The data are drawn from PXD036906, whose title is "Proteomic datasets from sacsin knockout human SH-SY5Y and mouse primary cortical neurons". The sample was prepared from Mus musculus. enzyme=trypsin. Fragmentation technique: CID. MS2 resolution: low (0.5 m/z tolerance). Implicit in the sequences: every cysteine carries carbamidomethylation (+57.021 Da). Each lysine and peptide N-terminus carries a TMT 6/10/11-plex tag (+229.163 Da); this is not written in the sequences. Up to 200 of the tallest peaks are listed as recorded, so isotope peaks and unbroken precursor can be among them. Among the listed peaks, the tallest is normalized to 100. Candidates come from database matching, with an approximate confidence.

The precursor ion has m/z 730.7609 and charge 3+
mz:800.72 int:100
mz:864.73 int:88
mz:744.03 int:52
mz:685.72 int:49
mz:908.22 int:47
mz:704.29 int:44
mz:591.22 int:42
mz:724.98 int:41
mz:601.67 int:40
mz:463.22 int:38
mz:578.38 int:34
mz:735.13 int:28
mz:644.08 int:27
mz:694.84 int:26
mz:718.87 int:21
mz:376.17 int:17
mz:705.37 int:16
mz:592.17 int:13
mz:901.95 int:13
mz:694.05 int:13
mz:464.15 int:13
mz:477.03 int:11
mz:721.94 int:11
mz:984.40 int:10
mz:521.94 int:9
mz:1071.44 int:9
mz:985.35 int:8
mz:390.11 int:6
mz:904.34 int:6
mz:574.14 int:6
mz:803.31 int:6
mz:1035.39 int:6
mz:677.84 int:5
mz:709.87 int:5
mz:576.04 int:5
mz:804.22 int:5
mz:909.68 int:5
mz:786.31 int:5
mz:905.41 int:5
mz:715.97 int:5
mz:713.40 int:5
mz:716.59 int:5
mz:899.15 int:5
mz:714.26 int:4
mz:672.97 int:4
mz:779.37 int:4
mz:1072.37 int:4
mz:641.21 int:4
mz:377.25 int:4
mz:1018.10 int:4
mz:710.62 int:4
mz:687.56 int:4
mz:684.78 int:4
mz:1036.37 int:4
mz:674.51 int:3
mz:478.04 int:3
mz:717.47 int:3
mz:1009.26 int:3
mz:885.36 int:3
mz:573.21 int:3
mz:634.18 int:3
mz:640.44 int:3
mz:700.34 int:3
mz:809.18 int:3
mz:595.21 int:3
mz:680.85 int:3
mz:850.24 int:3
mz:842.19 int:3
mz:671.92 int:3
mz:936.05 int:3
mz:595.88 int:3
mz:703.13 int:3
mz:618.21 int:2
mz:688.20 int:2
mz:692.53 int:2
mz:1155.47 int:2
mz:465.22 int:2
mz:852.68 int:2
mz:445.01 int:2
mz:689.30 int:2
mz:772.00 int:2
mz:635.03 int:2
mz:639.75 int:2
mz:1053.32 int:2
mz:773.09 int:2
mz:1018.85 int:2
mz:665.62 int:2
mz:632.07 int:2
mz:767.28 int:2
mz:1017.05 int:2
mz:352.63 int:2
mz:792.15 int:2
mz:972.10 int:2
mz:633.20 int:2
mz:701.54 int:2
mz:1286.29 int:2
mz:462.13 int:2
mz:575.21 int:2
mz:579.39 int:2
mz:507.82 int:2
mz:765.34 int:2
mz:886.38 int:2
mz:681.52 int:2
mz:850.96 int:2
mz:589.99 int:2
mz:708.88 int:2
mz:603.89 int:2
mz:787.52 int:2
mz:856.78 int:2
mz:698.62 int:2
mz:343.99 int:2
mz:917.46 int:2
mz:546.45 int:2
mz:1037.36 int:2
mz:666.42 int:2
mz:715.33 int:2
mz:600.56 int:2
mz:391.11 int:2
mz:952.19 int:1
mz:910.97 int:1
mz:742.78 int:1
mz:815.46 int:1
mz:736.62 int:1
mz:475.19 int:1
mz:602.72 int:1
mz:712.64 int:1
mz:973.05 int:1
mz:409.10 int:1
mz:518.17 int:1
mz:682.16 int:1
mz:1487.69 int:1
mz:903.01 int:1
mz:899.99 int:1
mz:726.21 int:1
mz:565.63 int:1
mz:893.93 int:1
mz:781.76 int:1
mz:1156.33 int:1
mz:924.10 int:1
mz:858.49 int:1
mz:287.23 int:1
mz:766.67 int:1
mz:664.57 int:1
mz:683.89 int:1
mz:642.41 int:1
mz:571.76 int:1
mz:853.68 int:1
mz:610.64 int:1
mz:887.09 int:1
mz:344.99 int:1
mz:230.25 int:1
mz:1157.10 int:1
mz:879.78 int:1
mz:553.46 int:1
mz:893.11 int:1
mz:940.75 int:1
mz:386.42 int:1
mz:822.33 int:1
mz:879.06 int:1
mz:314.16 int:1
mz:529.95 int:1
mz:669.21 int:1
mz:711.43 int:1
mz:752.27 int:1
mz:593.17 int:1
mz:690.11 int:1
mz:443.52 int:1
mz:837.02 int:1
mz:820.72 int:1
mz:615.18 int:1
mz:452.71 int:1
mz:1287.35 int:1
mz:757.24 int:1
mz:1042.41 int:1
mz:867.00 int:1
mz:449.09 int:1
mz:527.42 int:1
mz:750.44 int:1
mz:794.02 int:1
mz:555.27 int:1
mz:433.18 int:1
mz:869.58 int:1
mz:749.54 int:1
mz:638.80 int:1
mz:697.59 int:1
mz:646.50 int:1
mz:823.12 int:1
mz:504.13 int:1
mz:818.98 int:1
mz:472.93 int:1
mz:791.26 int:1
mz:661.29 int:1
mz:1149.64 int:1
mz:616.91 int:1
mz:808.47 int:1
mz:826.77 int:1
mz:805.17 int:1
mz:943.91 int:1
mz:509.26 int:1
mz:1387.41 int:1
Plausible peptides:
  DRGNVASLIMTVLQSK 99%
Chemical formula: C89[13C]8H170N24[15N]2O28S
Precursor error: +0.0 ppm
Explained intensity: 59%
Bond coverage: 8 of 15
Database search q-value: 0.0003
Protein: Plexin-A4 (Plxna4, Q80UG2)
Location: 1381-1396
Species: Mus musculus
Neutral mass: 2189.261 Da
Stretches of unproven order: D1-L8
Peak identities: b13++ at 800.72; b14++ at 864.73; b12++ at 744.03; b11-H2O++ or b11-NH3++ at 685.72; b15++ at 908.22; y4 at 704.29; y3 at 591.22; prec-H2O+++ at 724.98; y2 at 463.22; b9++ at 578.38; b10++ at 644.08; b11++ at 694.84; y1 at 376.17; y4 isotope at 705.37; y3 isotope at 592.17; y2 isotope at 464.15; b8++ at 521.94; y6 at 904.34; y5 at 803.31; y7 at 1035.39; y6 isotope at 905.41; y1 isotope at 377.25; y7 isotope at 1036.37; y3-H2O at 573.21; b9 at 1155.47; b9 isotope at 1156.33